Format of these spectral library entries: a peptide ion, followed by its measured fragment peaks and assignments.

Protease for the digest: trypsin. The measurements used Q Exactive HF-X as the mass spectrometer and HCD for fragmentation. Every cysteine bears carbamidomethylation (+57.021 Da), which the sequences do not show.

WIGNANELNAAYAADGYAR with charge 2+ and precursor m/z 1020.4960
130.067: 77
159.094: 215 [immonium W]
170.062: 85
172.074: 67 [internal-GN]
175.121: 171 [y1]
200.146: 94
243.112: 65 [internal-GNA]
246.160: 112 [y2]
255.153: 205
272.180: 999 [a2]
283.149: 71
300.175: 273 [b2]
356.198: 64 [internal-IGNA]
357.198: 79 [b3]
389.187: 59
403.235: 64
426.220: 59
429.185: 67
454.213: 70 [b4-NH3]
466.247: 719 [y4]
469.173: 82
471.239: 86 [b4]
486.203: 99
497.257: 90
514.286: 76 [a5]
520.320: 58
525.252: 133 [b5-NH3]
542.276: 197 [b5]
565.240: 58
581.276: 234 [y5]
582.264: 140
594.275: 68
599.288: 66
611.302: 59
634.037: 77
639.299: 118 [b6-NH3]
652.314: 348 [y6]
664.350: 65
723.351: 584 [y7]
751.132: 65
751.309: 121
767.349: 88
768.341: 230 [b7-NH3]
779.373: 61
785.370: 107 [b7]
820.432: 71
849.114: 156
878.452: 77
881.431: 89 [b8-NH3]
886.416: 587 [y8]
898.452: 59 [b8]
956.486: 63
957.447: 670 [y9]
1003.481: 91
1011.991: 143 [precursor-NH3++]
1028.493: 578 [y10]
1066.513: 86 [b10-NH3]
1106.074: 230
1142.538: 856 [y11]
1255.624: 559 [y12]
1384.666: 298 [y13]
1498.715: 378 [y14]
1569.754: 150 [y15]
1740.819: 331 [y17]
Reliability: firm, 99%

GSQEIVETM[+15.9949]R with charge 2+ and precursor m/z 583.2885
101.073: 699 [immonium Q]
110.073: 250
117.068: 66 [a2]
127.052: 122 [b2-H2O]
129.104: 983
130.088: 137
136.078: 139
145.063: 139 [b2]
147.115: 295
167.096: 68
175.122: 197 [y1]
197.132: 76
198.090: 69
200.107: 73
201.126: 233
216.102: 104
229.120: 133
230.118: 68
240.102: 77
241.086: 100
255.113: 198 [b3-H2O]
258.112: 295
273.123: 167 [b3]
300.944: 101
331.660: 82
334.112: 75
345.658: 77
353.110: 89
354.173: 113
359.210: 94 [y3-CH4SO]
363.194: 91
367.132: 115
384.157: 150 [b4-H2O]
385.145: 80 [b4-NH3]
402.167: 448 [b4]
423.208: 256 [y3]
470.250: 133
470.759: 80
487.258: 91 [a5]
488.255: 303 [y4-CH4SO]
493.250: 73
497.247: 73 [b5-H2O]
500.696: 96
502.257: 213 [y8-H2O++]
515.256: 79 [b5]
542.790: 84
551.300: 306
552.251: 636 [y4]
552.763: 75
565.778: 80
574.303: 164
574.795: 223
587.323: 709 [y5-CH4SO]
651.322: 999 [y5]
700.410: 355 [y6-CH4SO]
737.406: 81
764.409: 519 [y6]
829.453: 326 [y7-CH4SO]
866.388: 72
890.459: 114
893.453: 387 [y7]
937.431: 75
973.502: 120
1037.501: 80
Reliability: firm, 99%

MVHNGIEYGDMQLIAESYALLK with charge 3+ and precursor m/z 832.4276
101.073: 136 [immonium Q]
104.055: 384 [immonium M]
120.083: 82
129.104: 161 [y1-H2O]
130.088: 68 [y1-NH3]
136.078: 244 [immonium Y]
147.115: 152 [y1]
169.136: 61
185.131: 76 [internal-IA]
197.131: 77
199.183: 94 [internal-LI-CO]
227.179: 59 [internal-LI]
245.132: 132
260.110: 196 [internal-MQ]
260.200: 136 [y2]
300.930: 93
326.176: 115
336.123: 122 [internal-YGD]
346.214: 67
368.180: 80 [b3]
373.285: 133 [y3]
376.174: 268
391.148: 141
441.204: 129
444.324: 130 [y4]
476.247: 62
505.281: 64
507.216: 89
522.219: 58 [b5-NH3]
539.247: 71 [b5]
558.750: 240 [b10++]
586.270: 70
588.255: 64
595.227: 59
607.391: 90 [y5]
615.325: 69
617.297: 71
624.272: 56 [b11++]
632.783: 90
633.295: 71
635.312: 165 [b6-NH3]
652.331: 171 [b6]
679.305: 69
686.365: 69
688.301: 185 [b12++]
694.424: 226 [y6]
701.334: 82
744.845: 114 [b13++]
745.345: 118 [b13++ isotope]
748.402: 89
756.376: 75
781.376: 237 [b7]
804.383: 83
814.380: 74
823.468: 411 [y7]
894.505: 999 [y8]
944.443: 121 [b8]
980.433: 123
1007.591: 649 [y9]
1116.494: 432 [b10]
1120.677: 271 [y10]
1247.536: 125 [b11]
1375.597: 172 [b12]
1488.688: 90 [b13]
Reliability: firm, 99%

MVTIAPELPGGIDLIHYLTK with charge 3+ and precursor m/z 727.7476
104.055: 175 [immonium M]
120.083: 48
129.104: 70 [y1-H2O]
136.078: 39 [immonium Y]
141.104: 40 [internal-AP-CO]
147.115: 61 [y1]
147.413: 45
158.102: 179
169.100: 61 [internal-AP]
185.168: 50
187.147: 283 [internal-TI-CO]
199.111: 103 [internal-PE-CO]
201.127: 111 [internal-VT]
203.090: 36
203.124: 865 [a2]
215.142: 329 [internal-TI]
227.106: 898 [internal-PE]
231.119: 489 [b2]
243.137: 66 [internal-EL]
248.164: 121 [y2]
286.180: 180 [internal-TIA]
296.201: 53
297.199: 57
298.143: 280 [internal-APE]
300.932: 115
314.157: 374 [b3-H2O]
332.168: 433 [b3]
340.191: 669 [internal-PEL]
361.252: 69 [y3]
383.234: 142 [internal-TIAP]
385.196: 97
385.250: 84 [internal-VTIA]
399.255: 72
403.206: 44
411.230: 187 [internal-IAPE]
417.266: 44
427.243: 230 [b4-H2O]
440.220: 58 [internal-PGGID]
445.254: 76 [b4]
498.283: 110 [b5-H2O]
512.277: 40
516.296: 80 [b5]
524.315: 123 [y4]
555.986: 106
625.360: 45
661.374: 199 [y5]
663.883: 557 [y12++]
710.395: 47
720.427: 231 [y13++]
774.458: 62 [y6]
803.447: 55
833.475: 498 [y15++]
868.994: 234 [y16++]
869.985: 85
887.548: 80 [y7]
966.519: 53
1002.574: 124 [y8]
1079.610: 93
1172.668: 40
1229.704: 92 [y11]
1308.745: 46 [y12-H2O]
1326.759: 999 [y12]
1439.829: 42
1440.833: 49
Reliability: firm, 99%